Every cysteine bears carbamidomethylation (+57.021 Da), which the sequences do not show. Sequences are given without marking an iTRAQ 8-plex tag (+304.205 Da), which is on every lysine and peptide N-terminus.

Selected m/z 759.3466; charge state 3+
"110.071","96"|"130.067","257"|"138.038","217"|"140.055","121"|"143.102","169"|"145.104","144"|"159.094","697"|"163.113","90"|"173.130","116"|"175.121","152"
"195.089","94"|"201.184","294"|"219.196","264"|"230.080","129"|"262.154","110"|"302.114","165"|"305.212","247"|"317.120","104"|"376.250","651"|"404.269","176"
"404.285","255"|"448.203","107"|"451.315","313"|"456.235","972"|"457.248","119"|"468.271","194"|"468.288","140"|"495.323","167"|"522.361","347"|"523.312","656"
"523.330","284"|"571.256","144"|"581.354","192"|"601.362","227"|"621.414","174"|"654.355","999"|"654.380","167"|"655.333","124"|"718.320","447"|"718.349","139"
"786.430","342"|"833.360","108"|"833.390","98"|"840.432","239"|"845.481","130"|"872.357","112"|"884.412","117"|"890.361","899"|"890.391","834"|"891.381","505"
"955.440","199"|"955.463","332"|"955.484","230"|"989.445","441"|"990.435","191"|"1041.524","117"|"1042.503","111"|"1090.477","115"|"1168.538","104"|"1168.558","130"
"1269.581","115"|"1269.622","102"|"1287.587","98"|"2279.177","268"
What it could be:
1) AFMWDSGSTVGDFDGHSR (99%)
Molecular formula: C92[13C]7H142N27[15N]O32S
Explained intensity: 50%
Bonds covered: 15 of 17
Observed mass: 2275.018 Da
Order not fixed by the main ion series: G7-S8, G15-H16
Assigned peaks: 110.071 [imm. H] | 159.094 [imm. W] | 175.121 [y(1)] | 195.089 [int. GH] | 262.154 [y(2)] | 302.114 [int. WD] | 305.212 [whole tag] | 376.250 [b(1)] | 456.235 [y(4)] | 495.323 [a(2)] | 523.312 [b(2)] | 571.256 [y(5)] | 654.355 [b(3)] | 718.320 [y(6)] | 833.360 [y(7)] | 840.432 [b(4)] | 872.357 [y(8)-H2O] | 890.361 [y(8)] | 955.463 [b(5)] | 989.445 [y(9)] | 1042.503 [b(6)] | 1090.477 [y(10)] | 1168.538 [b(8)-H2O] | 1269.581 [b(9)-H2O] | 1287.587 [b(9)]

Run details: The sample was obtained from Arachis hypogaea. Conditions of this sample: run type: fraction series; material: shell; extract: high-pH reversed-phase peptide fraction; itraq channels: mixed treatment conditions. Digest: trypsin. Measured on TripleTOF 5600.